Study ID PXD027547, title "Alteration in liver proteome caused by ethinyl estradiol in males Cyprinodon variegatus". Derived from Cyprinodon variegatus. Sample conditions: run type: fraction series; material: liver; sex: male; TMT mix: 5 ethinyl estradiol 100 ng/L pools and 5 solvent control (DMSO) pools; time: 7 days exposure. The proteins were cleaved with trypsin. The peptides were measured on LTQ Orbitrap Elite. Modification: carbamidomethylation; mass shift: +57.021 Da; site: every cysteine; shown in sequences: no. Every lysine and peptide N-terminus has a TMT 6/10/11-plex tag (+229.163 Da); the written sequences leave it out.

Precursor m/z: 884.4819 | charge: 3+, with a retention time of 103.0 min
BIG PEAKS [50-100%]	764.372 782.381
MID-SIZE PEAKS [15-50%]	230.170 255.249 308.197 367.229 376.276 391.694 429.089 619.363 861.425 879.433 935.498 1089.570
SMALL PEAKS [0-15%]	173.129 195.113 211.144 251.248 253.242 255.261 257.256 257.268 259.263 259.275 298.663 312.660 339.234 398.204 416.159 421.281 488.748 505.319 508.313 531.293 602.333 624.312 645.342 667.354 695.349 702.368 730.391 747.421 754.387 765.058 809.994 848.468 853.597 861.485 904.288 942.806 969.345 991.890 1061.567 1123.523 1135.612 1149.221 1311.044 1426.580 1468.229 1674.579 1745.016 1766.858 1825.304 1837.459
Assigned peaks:
* 764.372 = b(5)-H2O
* 782.381 = b(5)
* 367.229 = b(1)
* 935.498 = y(6)
* 879.433 = b(6)
* 230.170 = whole tag
* 1089.570 = b(8)
* 391.694 = b(5)++
* 376.276 = y(1)
* 619.363 = y(3)
* 861.425 = b(6)-H2O
* 308.197 = int PPL
* 339.234 = a(1)
* 695.349 = b(4)
* 505.319 = y(2)
* 848.468 = y(5)
* 1135.612 = y(8)
* 312.660 = b(3)++
* 747.421 = y(4)
* 754.387 = a(5)
* 488.748 = b(7)++
* 211.144 = int PL
* 195.113 = int PP
* 602.333 = y(3)-NH3
* 416.159 = int PCAS
* 730.391 = y(4)-NH3
* 624.312 = b(3)
* 508.313 = int PPLLS
* 421.281 = int PPLL
* 667.354 = a(4)
* 702.368 = b(12)++
* 645.342 = b(10)++
Assignment: HPCASPPLLSGGLTVSTQNEK (high, 99%)
Formula: C109[13C]8H193N29[15N]2O36S
Error: +3.2 ppm
Cleavages seen: 16 of 20
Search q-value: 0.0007
Source protein: Ependymin-like (A0A3Q2CNJ9)
Protein positions: 20-40
Specificity: one end was not made by the enzyme
Order not fixed by the main ion series: P2-C3, L9-S10, T14-V15